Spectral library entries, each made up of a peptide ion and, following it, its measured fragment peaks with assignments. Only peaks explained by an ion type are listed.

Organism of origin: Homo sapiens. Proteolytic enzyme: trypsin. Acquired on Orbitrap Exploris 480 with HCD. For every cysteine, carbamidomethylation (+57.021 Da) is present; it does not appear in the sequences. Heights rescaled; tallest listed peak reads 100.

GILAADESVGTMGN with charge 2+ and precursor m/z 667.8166
{133.061, 100} "y1"
{143.118, 47} "a2"
{157.134, 6} "int LA-CO"
{171.112, 46} "b2"
{172.072, 5} "y2-H2O"
{173.055, 76} "y2-NH3"
{185.128, 12} "int LA"
{187.106, 4} "int SV"
{189.069, 15} "int MG"
{190.082, 92} "y2"
{205.100, 10} "int TM-CO"
{233.096, 6} "int TM"
{245.077, 10} "int DE"
{258.108, 6} "int AAD"
{258.143, 5} "int VGT"
{272.107, 14} "int GTM-H2O"
{284.197, 47} "b3"
{290.117, 6} "int GTM"
{304.096, 6} "y3-NH3"
{321.122, 32} "y3"
{347.139, 11} "int GTMG"
{355.234, 16} "b4"
{387.148, 7} "int AADE"
{398.278, 7} "a5"
{422.175, 4} "y4"
{426.267, 8} "b5"
{461.181, 12} "y5-H2O"
{479.194, 14} "y5"
{560.244, 5} "y6-H2O"
{578.266, 7} "y6"
{665.302, 7} "y7"
{739.355, 4} "b8-H2O"
{757.376, 5} "b8"
{838.433, 7} "b9-H2O"
Certainty: 0.99